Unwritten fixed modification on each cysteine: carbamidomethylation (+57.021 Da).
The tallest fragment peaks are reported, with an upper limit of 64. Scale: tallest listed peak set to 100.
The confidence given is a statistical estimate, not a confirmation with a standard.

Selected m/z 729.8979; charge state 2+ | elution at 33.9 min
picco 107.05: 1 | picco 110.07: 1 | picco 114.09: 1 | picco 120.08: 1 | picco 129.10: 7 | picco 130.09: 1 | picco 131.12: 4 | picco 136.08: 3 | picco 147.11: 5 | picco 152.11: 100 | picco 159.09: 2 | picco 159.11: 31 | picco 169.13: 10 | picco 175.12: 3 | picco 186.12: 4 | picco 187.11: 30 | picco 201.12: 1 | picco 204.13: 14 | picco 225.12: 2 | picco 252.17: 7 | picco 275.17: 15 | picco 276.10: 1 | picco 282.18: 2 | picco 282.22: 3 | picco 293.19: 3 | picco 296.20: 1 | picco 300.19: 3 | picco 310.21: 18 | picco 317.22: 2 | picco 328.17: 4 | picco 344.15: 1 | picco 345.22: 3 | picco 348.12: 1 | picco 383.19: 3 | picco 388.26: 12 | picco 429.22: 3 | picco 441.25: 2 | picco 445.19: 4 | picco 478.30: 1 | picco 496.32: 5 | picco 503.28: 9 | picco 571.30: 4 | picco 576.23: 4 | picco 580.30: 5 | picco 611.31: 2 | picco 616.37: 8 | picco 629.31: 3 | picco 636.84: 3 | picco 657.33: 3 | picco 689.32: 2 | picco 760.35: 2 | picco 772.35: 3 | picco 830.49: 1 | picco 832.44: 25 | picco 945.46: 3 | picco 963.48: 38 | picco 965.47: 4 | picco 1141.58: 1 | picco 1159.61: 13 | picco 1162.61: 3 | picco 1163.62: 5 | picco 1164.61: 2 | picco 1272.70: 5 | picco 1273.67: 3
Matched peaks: [(147.11, "y1 +K"), (204.13, "y2 +G"), (275.17, "y3 +A"), (388.26, "y4 +L"), (503.28, "y5 +D"), (616.37, "y6 +L"), (832.44, "y8 +TD"), (963.48, "y9 +M"), (1159.61, "y10 +K[Crotonyl]"), (580.30, "y10++"), (1272.70, "y11 +I"), (636.84, "y11++"), (187.11, "b2 +SV"), (300.19, "b3 +I"), (496.32, "b4 +K[Crotonyl]"), (129.10, "y1-H2O"), (130.09, "y1-NH3"), (186.12, "y2-H2O"), (945.46, "y9-H2O"), (571.30, "y10-H2O++"), (282.18, "b3-H2O"), (478.30, "b4-H2O"), (159.11, "a2"), (282.22, "internal-IK[Crotonyl]-CO"), (310.21, "internal-IK[Crotonyl]"), (328.17, "internal-K[Crotonyl]M"), (344.15, "internal-DLD"), (348.12, "internal-MTD"), (429.22, "internal-K[Crotonyl]MT"), (441.25, "internal-IK[Crotonyl]M"), (445.19, "internal-TDLD")]
Best match: SVIK[Crotonyl]MTDLDLAGK [near certain]
Theoretical neutral mass: 1457.7800 Da
Mass error: +0.9 ppm
Bonds covered: 10 of 12
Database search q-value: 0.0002
Source protein: Phosphoglycerate kinase (pgk, Q8XD03)
Position in protein: 2-14
Protein's organism: Escherichia coli
Observed mass: 1457.781 Da
Order taken from the database: S1-V2, T6-D7

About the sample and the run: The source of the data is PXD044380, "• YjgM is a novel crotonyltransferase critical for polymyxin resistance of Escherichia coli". The analysed material came from Escherichia coli. Sample details: material: whole-cell protein; genotype: wild type; extract: crotonyl-lysine peptide enrichment. Digestion: trypsin. MS instrument: Q Exactive | fragmentation: HCD.